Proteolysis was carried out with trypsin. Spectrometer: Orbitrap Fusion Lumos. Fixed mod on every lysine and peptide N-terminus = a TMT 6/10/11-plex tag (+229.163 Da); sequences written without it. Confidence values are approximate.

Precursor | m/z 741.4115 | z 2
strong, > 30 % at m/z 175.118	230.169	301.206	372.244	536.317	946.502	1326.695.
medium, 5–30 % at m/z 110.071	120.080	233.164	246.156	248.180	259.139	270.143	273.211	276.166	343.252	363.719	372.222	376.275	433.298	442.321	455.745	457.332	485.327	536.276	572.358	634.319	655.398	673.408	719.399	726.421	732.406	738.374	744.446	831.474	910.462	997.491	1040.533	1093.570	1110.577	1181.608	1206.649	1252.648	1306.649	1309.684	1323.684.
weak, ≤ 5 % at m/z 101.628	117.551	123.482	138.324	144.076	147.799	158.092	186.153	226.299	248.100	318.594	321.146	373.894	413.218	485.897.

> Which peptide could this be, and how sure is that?
1) AALSTASDFITR [99%]

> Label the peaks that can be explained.
175.12 y1, 276.17 y2, 536.32 y4, 738.37 y6, 910.46 y8, 997.49 y9, 1110.58 y10, 1181.61 y11, 301.21 b1, 372.24 b2, 485.33 b3, 572.36 b4, 673.41 b5, 744.45 b6, 831.47 b7, 946.50 b8, 1093.57 b9, 1206.65 b10, 158.09 y1-NH3, 259.14 y2-NH3, 372.22 y3-NH3, 634.32 y5-NH3, 655.40 b5-H2O, 273.21 a1, 457.33 a3, 732.41 precursor-H2O++, 120.08 imm F, 230.17 intact tag

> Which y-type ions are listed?
y1, y2, y4, y6, y8, y9, y10 and y11.

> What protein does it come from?
Gelsolin (GSN, A0A8I3P0N3), residues 446 to 457.